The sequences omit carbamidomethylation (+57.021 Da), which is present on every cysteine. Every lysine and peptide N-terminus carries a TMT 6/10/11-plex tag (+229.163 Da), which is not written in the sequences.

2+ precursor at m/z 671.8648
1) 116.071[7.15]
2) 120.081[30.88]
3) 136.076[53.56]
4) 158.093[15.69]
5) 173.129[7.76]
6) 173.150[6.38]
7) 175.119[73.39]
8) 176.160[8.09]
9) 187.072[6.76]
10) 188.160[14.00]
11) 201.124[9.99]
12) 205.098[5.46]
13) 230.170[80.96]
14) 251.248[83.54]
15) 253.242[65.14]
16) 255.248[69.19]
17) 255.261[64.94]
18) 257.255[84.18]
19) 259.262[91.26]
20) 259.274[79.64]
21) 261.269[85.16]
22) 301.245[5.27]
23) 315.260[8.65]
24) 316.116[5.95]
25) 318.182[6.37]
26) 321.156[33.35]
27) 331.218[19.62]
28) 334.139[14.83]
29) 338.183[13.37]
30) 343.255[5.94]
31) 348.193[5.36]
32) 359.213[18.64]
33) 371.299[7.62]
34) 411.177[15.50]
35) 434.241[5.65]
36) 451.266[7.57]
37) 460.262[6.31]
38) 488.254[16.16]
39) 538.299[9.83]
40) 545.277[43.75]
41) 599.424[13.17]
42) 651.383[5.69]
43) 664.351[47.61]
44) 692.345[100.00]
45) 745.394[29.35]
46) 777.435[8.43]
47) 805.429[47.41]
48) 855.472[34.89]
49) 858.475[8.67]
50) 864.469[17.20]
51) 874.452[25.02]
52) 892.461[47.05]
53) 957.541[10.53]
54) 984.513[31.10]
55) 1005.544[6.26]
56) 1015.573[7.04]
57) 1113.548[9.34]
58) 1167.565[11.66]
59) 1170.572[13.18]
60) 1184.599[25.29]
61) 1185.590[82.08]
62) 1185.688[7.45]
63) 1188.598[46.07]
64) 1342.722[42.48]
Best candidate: EEGFLSLYR (confident, 99%)
Modified residues: only the fixed ones; Calculated mass: 1341.7132 Da; Matched intensity: 46%; Bond coverage: 8 of 8; From protein: Solute carrier family 25 (Mitochondrial carnitine/acylcarnitine transporter), member 20/29 (MGAL_10B029202, A0A8B6DIR2); Location: 256-264; Measured neutral mass: 1341.715 Da
Peaks accounted for: 120.081 imm F | 136.076 imm Y | 158.093 y1-NH3 | 175.119 y1 | 230.170 tag ion | 318.182 int(GFL) | 321.156 y2-NH3 | 331.218 a1 | 334.139 int(EGF) | 338.183 y2 | 348.193 int(FLS) | 359.213 b1 | 434.241 y3-NH3 | 451.266 y3 | 460.262 a2 | 488.254 b2 | 538.299 y4 | 545.277 b3 | 651.383 y5 | 664.351 a4 | 692.345 b4 | 777.435 a5 | 805.429 b5 | 855.472 y7 | 864.469 a6 | 874.452 b6-H2O | 892.461 b6 | 984.513 y8 | 1005.544 b7 | 1342.722 precursor

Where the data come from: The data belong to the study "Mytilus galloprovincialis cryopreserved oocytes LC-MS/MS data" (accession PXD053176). Sample organism: Mytilus galloprovincialis. Conditions of this sample: material: oocytes; multiplexed conditions: seawater control, DMSO 1.5 M, ethylene glycol 1.5 M, each cryoprotectant with flash freezing or monitored slow freezing; fraction: 4. The enzyme used for digestion was trypsin. The mass spectrometer used for acquisition was LTQ Orbitrap Elite.